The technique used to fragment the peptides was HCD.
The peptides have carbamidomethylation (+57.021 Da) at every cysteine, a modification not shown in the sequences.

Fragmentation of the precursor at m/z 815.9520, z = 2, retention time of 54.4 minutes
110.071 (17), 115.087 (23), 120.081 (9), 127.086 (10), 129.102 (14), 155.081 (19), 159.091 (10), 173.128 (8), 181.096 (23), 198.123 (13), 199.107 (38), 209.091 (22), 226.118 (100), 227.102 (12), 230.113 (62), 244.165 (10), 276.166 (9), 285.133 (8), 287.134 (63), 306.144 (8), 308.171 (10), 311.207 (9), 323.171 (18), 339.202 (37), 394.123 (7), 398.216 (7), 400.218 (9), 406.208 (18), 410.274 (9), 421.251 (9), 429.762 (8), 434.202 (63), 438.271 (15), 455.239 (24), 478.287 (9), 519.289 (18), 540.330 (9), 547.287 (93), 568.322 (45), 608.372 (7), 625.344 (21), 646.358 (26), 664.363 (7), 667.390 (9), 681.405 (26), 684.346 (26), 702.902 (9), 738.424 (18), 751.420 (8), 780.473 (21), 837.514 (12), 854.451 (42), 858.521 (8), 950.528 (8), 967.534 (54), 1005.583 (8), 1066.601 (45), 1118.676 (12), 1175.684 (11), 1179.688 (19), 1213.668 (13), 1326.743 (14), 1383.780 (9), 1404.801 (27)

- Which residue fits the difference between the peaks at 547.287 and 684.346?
  A gap of 137.059 fits histidine (H), residue mass 137.059.

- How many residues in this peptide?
  Its length is 15 residues.

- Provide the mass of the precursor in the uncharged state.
  By the relation M = (m/z − 1.00728) × 2, M is 1629.889 Da.

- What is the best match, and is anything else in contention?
  EPPQLVLGLHFLGPN, probability 99%

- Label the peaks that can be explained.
  230.113,y2 +PN
287.134,y3 +G
400.218,y4 +L
547.287,y5 +F
684.346,y6 +H
854.451,y8 +GL
967.534,y9 +L
1066.601,y10 +V
1179.688,y11 +L
1404.801,y13 +PQ
702.902,y13^2
227.102,b2 +EP
664.363,b6
209.091,b2-18
306.144,b3-18
434.202,b4-18
646.358,b6-18
1213.668,b11-18
1326.743,b12-18
1383.780,b13-18
199.107,a2
127.086,int GP-28
155.081,int GP
198.123,int PQ-28
226.118,int PQ
285.133,int HF
308.171,int GLH
323.171,int PPQ
339.202,int PQL
398.216,int LHF
438.271,int PQLV
455.239,int GLHF
608.372,int PQLVLG
110.071,Imm-H
120.081,Imm-F

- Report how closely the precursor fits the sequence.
  Error +1.0 ppm vs. calculated m/z 815.9512.

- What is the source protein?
  Thioredoxin reductase 2, mitochondrial (TXNRD2, Q9NNW7), residues 455 to 469.

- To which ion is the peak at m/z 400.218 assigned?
  The peak at m/z 400.218 comes from y4, that is, the last 4 residues (LGPN), charge 1+.

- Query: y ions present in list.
  y2, y3, y4, y5, y6, y8, y9, y10, y11 and y13.